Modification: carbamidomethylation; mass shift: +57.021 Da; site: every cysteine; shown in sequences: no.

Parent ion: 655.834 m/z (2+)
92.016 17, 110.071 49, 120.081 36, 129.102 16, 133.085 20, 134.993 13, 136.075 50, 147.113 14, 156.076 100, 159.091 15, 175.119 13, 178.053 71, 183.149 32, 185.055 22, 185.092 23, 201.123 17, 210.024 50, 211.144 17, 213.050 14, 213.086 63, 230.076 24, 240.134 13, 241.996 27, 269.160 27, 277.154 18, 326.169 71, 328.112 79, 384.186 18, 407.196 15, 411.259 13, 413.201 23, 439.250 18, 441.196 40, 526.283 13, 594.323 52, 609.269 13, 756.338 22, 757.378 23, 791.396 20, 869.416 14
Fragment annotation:
110.071,imm(H)
136.075,imm(Y)
156.076,y1
183.149,a2
185.092,int. PD-CO
211.144,b2
213.086,int. PD
269.160,y2
277.154,int. IY
326.169,b3
328.112,int. PDD
384.186,y3
413.201,a4
439.250,int. PIDL
441.196,b4
594.323,y5
757.378,y6
Peptide call: LPDDIYPIDLH
Confidence: 99%
Molecular formula: C61H91N13O19 | Share of listed intensity explained: 59% | Order not shown by the fragments: L1-P2, P7-I8

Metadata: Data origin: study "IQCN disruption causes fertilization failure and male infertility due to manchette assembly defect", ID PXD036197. Origin (species): Mus musculus. Digest: trypsin. Acquisition instrument: Q Exactive HF. Fragment m/z values are singly charged equivalents where a charge could be assigned, and as recorded otherwise.